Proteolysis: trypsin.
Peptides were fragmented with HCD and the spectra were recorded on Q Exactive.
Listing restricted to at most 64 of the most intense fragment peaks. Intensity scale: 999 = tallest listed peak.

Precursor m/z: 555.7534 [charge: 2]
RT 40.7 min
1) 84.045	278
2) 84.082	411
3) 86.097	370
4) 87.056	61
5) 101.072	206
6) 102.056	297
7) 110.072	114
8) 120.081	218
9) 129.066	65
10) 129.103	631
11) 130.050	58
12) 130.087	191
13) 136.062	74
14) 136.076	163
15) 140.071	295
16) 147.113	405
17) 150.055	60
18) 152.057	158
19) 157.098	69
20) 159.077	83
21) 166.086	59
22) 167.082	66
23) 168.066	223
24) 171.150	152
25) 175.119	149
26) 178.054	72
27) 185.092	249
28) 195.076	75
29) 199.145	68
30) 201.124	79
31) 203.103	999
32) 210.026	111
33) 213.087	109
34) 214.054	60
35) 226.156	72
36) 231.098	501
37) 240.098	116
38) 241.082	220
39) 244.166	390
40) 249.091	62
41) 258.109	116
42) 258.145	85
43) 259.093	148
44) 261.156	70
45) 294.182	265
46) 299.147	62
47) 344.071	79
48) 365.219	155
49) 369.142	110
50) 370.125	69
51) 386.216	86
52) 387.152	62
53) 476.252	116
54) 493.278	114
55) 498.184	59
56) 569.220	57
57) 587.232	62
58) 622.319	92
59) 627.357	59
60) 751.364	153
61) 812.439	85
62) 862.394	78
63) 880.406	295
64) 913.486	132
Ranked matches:
  TEEEEQAFK: 99%
Modifications: none
Calculated monoisotopic mass: 1109.4877 Da
Precursor error: +4.1 ppm
Matched intensity: 53%
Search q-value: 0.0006
Order not shown by the fragments: T1-E2
Peak annotations: {"147.113": "y1", "294.182": "y2", "365.219": "y3", "493.278": "y4", "622.319": "y5", "751.364": "y6", "880.406": "y7", "231.098": "b2", "129.103": "y1-H2O", "130.087": "y1-NH3", "476.252": "y4-NH3", "862.394": "y7-H2O", "213.087": "b2-H2O", "203.103": "a2", "369.142": "internal EEQ-H2O", "387.152": "internal EEQ", "84.045": "E-H2O immonium", "84.082": "K-NH3 immonium", "101.072": "Q immonium", "102.056": "E immonium", "120.081": "F immonium"}